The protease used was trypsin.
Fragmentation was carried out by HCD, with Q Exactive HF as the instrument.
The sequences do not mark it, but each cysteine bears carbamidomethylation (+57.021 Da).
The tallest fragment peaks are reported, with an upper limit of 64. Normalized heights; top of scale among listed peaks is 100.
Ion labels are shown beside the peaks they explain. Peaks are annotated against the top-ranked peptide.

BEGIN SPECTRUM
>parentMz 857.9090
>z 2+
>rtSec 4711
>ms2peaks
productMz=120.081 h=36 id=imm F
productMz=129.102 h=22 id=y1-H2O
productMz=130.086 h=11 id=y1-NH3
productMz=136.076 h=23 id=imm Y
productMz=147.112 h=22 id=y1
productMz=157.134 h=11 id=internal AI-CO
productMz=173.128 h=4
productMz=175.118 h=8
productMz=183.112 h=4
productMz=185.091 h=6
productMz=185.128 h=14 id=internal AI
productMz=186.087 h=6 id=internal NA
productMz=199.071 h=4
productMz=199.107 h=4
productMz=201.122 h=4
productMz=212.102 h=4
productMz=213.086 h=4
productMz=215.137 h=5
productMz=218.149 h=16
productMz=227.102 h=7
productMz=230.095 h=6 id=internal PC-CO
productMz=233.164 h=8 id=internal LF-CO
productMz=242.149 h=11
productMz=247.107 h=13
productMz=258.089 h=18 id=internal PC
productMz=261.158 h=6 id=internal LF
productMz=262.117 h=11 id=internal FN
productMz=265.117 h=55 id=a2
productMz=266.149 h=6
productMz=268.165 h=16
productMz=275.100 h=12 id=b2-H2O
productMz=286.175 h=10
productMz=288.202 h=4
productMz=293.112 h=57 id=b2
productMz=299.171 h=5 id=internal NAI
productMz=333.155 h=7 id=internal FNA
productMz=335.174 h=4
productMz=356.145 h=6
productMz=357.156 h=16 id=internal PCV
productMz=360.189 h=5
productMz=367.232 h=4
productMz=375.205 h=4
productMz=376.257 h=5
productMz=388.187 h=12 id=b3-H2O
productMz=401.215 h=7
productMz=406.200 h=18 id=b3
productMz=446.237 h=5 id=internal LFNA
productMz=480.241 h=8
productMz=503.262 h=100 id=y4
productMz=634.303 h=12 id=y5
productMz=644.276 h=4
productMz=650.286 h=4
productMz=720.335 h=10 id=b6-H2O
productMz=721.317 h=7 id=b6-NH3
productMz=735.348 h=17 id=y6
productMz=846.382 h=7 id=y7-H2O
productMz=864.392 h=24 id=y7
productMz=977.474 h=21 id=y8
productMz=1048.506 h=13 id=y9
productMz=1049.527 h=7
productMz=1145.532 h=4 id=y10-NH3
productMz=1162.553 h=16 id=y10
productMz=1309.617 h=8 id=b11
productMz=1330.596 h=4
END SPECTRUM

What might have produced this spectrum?
EYLFNAIETMPCVK 99%

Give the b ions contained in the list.
b2, b3 and b11.

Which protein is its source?
Ribonucleoside-diphosphate reductase subunit M2 (Rrm2, P11157), residues 192 to 205.

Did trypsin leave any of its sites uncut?
No, none.

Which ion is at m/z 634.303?
The peak at m/z 634.303 is y5: the last 5 residues (MPCVK), charge 1+.